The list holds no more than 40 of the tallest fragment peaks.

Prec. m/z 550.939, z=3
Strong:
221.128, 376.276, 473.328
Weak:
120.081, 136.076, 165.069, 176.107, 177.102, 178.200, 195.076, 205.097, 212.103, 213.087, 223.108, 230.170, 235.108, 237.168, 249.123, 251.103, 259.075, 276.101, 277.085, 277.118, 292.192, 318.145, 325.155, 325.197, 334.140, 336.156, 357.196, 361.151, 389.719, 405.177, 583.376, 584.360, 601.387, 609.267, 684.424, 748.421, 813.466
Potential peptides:
  TFSYAGFEM(+15.99)QPK(+229.16) (secure)
Chemical formula: C73[13C]4H112N15[15N]O22S | Intensity explained: 90% | Cleavages seen: 6 of 11 | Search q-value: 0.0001 | From protein: T-complex protein 1 subunit eta (Cct7, P80313) | Species: Mus musculus | Observed mass: 1649.795 Da
Matched peaks:
mz,ion
120.081,imm F
136.076,imm Y
177.102,internal GF-28
205.097,internal GF
221.128,a2
223.108,internal SY-28
230.170,cleaved tag
235.108,internal FS
237.168,y2(2+)
249.123,b2
251.103,internal SY
259.075,internal EM(+15.99)-18
276.101,internal M(+15.99)Q
277.085,internal EM(+15.99)
277.118,internal FE
318.145,b3-18
334.140,internal GFE
336.156,b3
376.276,y1
405.177,internal AGFE
473.328,y2
583.376,y3-18
584.360,y3-17
601.387,y3
609.267,b6-18
684.424,y4-64
748.421,y4
813.466,y5-64

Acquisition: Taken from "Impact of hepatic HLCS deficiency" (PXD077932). This sample is of Mus musculus origin. Sample details: run type: fraction series; material: liver; genotype: Hlcs floxed; time: 24 h fasted; tmt mix: eGFP-injected control and iCre-injected Hlcs liver knockout; fraction: 16. Proteins were digested with trypsin. MS instrument: Orbitrap Fusion Lumos | fragmentation: HCD.